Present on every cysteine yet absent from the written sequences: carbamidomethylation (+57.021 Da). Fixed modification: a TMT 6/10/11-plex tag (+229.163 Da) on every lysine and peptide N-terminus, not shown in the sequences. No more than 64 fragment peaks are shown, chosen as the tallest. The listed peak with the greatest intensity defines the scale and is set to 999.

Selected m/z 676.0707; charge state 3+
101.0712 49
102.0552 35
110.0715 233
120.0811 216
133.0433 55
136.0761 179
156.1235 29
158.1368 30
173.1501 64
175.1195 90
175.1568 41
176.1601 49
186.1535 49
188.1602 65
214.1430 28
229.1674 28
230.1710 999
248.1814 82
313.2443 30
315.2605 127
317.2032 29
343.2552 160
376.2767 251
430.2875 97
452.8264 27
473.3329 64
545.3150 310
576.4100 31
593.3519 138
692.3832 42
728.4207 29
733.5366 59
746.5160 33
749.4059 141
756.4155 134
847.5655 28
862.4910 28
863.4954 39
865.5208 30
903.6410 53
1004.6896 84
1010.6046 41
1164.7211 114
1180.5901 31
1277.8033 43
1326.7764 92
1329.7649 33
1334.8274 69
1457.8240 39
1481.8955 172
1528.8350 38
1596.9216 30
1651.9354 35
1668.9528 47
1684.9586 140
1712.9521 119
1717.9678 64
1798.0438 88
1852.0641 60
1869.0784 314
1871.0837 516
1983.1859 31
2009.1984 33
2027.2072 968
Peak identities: 376.2767 y_1+ | 733.5366 y_2+ | 903.6410 y_4+ | 1004.6896 y_5+ | 1164.7211 y_6+ | 1277.8033 y_7+ | 1334.8274 y_8+ | 1481.8955 y_9+ | 1596.9216 y_10+ | 343.2552 b_1+ | 430.2875 b_2+ | 545.3150 b_3+ | 692.3832 b_4+ | 749.4059 b_5+ | 862.4910 b_6+ | 1180.5901 b_9+ | 315.2605 a_1+ | 120.0811 immonium F | 133.0433 immonium C(cam) | 230.1710 cleaved tag
Rank 1: LSDFGLCTGLKK
Assignment confidence: almost certain, 99%
Modifications: only the fixed ones | Elemental formula: C83[13C]12H159N18[15N]3O24S | Calculated monoisotopic mass: 2025.1901 Da | Bond coverage: 11 of 11 | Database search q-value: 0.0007

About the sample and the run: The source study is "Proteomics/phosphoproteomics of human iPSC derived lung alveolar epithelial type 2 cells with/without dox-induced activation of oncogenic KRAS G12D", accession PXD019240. The sample was obtained from Homo sapiens. Sample details: strain: iPSC line with NKX2-1 GFP and SFTPC tdTomato reporters; material: iPSC-derived alveolar epithelial type 2 cells; genotype: doxycycline-inducible KRAS G12D in AAVS1; extract: whole proteome; tmt mix: doxycycline vs vehicle. Digestion enzyme: trypsin. The mass spectrometer used for acquisition was Q Exactive HF-X. Fragment peaks have been charge-reduced to 1+ wherever their charge could be determined.